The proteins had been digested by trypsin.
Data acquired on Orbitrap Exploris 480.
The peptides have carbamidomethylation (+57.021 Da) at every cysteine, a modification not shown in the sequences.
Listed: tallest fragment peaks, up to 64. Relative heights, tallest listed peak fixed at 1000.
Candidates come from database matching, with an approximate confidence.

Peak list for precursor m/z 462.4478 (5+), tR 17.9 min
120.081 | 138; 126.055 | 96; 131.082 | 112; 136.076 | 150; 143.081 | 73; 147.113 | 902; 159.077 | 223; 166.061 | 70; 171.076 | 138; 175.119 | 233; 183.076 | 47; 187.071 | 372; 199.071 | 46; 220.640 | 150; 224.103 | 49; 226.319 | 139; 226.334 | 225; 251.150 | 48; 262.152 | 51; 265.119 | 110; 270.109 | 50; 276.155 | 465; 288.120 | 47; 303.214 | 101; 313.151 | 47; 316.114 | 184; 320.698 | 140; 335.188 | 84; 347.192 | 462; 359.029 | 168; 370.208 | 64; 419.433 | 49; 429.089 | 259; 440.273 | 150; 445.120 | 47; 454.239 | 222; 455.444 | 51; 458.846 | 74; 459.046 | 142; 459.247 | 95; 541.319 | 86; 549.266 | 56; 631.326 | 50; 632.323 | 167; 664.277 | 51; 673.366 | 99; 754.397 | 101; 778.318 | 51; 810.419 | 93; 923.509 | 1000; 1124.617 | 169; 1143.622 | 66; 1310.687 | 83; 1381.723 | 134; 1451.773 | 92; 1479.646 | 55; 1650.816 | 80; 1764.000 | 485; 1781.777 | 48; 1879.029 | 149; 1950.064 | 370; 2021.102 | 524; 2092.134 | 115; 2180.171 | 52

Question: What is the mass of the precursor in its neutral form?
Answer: The m/z less the proton mass (1.00728), all multiplied by 5, is 2307.203 Da.

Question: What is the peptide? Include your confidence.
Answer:
#1 ESAAADKRPTVRPSSDVTHKR 0.99

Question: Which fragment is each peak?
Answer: y18 at 2021.10; y15 at 1764.00; y17 at 1950.06; y1 at 175.12; y3(2+) at 220.64; y3 at 440.27; y16 at 1879.03; prec-NH3(5+) at 459.05; y5(2+) at 320.70; y19 at 2092.13; y2 at 303.21; prec-NH3(5+)+i at 459.25; y4 at 541.32; b16-H2O at 1650.82; prec-H2O(5+) at 458.85; b3-H2O at 270.11; b3 at 288.12; b2-H2O at 199.07